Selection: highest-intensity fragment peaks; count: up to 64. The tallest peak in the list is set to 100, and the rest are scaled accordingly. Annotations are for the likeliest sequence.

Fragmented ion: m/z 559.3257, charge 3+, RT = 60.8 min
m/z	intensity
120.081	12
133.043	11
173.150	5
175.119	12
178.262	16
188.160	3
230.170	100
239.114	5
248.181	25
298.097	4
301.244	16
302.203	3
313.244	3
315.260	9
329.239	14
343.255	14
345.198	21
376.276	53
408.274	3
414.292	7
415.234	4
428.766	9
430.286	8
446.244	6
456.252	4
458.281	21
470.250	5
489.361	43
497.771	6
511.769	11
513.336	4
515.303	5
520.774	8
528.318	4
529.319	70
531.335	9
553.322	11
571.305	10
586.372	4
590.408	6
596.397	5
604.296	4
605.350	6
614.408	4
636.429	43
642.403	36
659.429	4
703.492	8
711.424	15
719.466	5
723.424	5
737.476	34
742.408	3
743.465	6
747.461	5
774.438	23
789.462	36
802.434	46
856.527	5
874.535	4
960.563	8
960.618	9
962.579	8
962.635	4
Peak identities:
m/z 376.276: y1 +K(tmt)
m/z 489.361: y2 +I
m/z 636.429: y3 +F
m/z 737.476: y4 +T
m/z 874.535: y5 +H
m/z 343.255: b1 +(tmt)-I
m/z 414.292: b2 +A
m/z 529.319: b3 +D
m/z 642.403: b4 +L
m/z 802.434: b5 +C(cam)
m/z 470.250: b6 2+ +H
m/z 520.774: b7 2+ +T
m/z 719.466: y4-H2O
m/z 856.527: y5-H2O
m/z 428.766: y5-H2O 2+
m/z 511.769: b7-H2O 2+
m/z 315.260: a1
m/z 614.408: a4
m/z 774.438: a5
m/z 553.322: precursor-H2O 3+
m/z 239.114: int HT
m/z 298.097: int C(cam)H
m/z 120.081: Imm-F
m/z 133.043: Imm-C(cam)
m/z 230.170: tag ion
Leading candidate: (tmt)-IADLC(cam)HTFIK(tmt)
P(correct): 99%
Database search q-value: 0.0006; Source protein: Translation initiation factor eIF2B subunit alpha (Eif2b1, A0A8C2MXF7); Taxon: Cricetulus griseus; Precursor neutral mass: 1674.955 Da; Residues the ladder does not order: none

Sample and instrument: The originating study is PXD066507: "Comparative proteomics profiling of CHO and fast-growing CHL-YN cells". Sample organism: Cricetulus griseus. Conditions of this sample: tmt channels: CHO-K1-IgG cells, CHL-YN-IgG cells, lung tissue (triplicates); fraction: 24. Cleaved with trypsin. Spectra from Orbitrap Fusion Lumos, fragmentation method HCD.